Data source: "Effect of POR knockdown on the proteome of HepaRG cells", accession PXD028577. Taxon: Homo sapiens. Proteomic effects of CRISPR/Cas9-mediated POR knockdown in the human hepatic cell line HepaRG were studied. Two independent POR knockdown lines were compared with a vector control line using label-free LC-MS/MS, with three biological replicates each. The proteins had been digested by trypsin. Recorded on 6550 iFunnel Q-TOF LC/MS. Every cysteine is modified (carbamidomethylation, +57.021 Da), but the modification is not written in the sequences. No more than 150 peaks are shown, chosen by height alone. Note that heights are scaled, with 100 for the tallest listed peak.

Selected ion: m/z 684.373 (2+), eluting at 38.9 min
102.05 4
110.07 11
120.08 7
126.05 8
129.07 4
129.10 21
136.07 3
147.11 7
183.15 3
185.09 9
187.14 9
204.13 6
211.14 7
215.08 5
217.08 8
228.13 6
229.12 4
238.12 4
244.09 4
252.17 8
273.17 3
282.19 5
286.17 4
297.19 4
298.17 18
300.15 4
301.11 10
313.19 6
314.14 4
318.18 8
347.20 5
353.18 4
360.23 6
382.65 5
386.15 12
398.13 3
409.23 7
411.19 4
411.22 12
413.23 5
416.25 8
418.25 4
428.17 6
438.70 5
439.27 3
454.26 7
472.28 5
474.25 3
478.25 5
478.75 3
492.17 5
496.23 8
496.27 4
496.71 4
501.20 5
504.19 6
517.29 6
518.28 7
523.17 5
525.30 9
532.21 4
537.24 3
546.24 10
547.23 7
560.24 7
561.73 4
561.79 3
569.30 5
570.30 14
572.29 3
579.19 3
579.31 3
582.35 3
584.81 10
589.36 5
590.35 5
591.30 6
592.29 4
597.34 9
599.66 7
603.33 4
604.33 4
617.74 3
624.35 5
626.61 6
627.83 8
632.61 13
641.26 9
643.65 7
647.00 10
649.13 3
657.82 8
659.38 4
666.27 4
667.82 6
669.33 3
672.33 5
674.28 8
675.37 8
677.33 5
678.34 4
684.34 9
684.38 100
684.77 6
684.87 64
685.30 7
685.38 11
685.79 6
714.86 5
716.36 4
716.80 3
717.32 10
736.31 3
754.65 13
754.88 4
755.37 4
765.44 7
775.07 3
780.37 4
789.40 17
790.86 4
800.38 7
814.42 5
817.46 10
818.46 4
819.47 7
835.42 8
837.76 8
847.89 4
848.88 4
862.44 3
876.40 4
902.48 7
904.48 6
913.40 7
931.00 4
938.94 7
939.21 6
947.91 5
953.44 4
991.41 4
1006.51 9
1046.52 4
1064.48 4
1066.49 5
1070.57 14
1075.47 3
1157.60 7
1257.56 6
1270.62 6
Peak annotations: 147.11: y1 +K, 204.13: y2 +G, 318.18: y3 +N, 603.33: y5 +WV, 789.40: y6 +W, 902.48: y7 +L, 1070.57: y9 +PA, 1157.60: y10 +S, 579.31: y10²⁺, 627.83: y11²⁺ +P, 211.14: b2 +LP, 298.17: b3 +S, 765.44: b7, 129.10: y1-H2O, 570.30: y10-H2O²⁺, 183.15: a2, 675.37: prec-H2O²⁺, 684.38: prec²⁺, 684.87: prec²⁺ 13C, 685.38: prec²⁺ 13C2
Proposed peptides:
  LPSPALWWVNGK - very likely
Calculated monoisotopic mass: 1366.7398 Da
Matched intensity: 31%
Bonds covered: 9 of 11
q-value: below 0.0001
Measured neutral mass: 1366.731 Da